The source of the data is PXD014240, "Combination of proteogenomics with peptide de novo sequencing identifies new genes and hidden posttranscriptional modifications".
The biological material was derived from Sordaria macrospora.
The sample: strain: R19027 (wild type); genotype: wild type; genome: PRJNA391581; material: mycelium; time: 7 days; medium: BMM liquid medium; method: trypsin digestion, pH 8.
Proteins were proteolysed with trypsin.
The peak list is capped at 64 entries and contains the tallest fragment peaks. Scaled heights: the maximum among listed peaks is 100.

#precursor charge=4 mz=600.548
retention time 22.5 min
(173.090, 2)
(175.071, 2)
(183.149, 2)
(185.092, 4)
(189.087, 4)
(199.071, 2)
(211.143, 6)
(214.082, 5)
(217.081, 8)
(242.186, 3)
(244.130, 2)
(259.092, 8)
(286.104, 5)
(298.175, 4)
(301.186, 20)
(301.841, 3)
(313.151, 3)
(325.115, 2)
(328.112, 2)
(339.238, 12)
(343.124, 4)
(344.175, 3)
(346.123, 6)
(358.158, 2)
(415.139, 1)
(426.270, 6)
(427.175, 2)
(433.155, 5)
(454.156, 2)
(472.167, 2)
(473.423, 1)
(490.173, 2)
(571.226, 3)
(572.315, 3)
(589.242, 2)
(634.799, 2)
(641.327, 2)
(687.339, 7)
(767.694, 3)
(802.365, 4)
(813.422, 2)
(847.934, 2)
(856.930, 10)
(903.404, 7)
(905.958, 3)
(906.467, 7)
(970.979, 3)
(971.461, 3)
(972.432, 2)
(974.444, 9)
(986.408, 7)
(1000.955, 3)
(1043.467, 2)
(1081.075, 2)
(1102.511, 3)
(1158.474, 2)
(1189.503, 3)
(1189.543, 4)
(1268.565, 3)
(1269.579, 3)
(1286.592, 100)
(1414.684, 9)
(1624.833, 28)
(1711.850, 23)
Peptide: VGSSEEVSPLKPSGAATDDRDGPK
How sure: near certain, 99%
Modifications: none
Bond coverage: 14 of 23
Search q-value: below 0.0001
From protein: HECT-type E3 ubiquitin transferase (SMACR_06263, A0A8S8ZDN5)
Taxon: Sordaria macrospora
Neutral mass: 2398.163 Da
Order not fixed by the main ion series: V1-S3, S4-E6, P9-L10, G14-A15, R20-D21, G22-K24
Peaks accounted for: 173.090 internal-AT, 175.071 internal-SS, 183.149 internal-PL-CO, 185.092 internal-SP, 189.087 internal-SE-CO, 199.071 internal-SE-H2O, 211.143 internal-PL, 217.081 internal-SE, 242.186 internal-LK, 244.130 b3, 259.092 internal-EE, 298.175 internal-SPL, 301.186 y3, 313.151 b4-H2O, 328.112 internal-SEE-H2O, 339.238 internal-PLK, 344.175 y6^2+, 346.123 internal-SEE, 358.158 internal-EEV, 426.270 internal-SPLK, 433.155 internal-SSEE, 571.226 b6-H2O, 572.315 y5, 589.242 b6, 634.799 y13-H2O^2+, 687.339 y6, 802.365 y7, 847.934 y17-NH3^2+, 856.930 b18^2+, 903.404 y8, 905.958 y18^2+, 974.444 y9, 1102.511 y11, 1189.543 y12, 1268.565 y13-H2O, 1269.579 y13-NH3, 1286.592 y13, 1414.684 y14, 1624.833 y16, 1711.850 y17